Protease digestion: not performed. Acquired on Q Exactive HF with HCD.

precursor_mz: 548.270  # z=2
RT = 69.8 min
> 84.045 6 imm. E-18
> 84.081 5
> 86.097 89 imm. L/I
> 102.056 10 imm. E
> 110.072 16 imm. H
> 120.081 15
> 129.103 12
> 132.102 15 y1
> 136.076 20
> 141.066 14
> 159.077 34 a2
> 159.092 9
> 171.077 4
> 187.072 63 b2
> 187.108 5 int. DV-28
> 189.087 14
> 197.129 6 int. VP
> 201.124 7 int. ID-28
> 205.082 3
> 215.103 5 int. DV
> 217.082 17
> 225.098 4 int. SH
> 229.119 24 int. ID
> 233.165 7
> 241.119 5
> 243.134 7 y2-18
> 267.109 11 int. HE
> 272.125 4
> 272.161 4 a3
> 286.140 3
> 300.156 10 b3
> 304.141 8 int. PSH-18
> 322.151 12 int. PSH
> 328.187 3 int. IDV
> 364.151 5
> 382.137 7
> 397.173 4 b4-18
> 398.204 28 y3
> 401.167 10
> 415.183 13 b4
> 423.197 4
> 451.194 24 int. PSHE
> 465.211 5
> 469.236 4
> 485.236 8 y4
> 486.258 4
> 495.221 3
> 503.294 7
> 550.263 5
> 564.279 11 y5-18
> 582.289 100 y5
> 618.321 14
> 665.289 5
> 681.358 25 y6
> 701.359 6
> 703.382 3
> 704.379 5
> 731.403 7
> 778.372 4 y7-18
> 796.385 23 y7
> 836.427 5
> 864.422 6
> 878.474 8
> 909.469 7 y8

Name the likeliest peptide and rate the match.
GEIDVPSHEL
Reliability: 0.99

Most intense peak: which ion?
The signal at m/z 582.289 is annotated y5: the last 5 residues (PSHEL), charge 1+.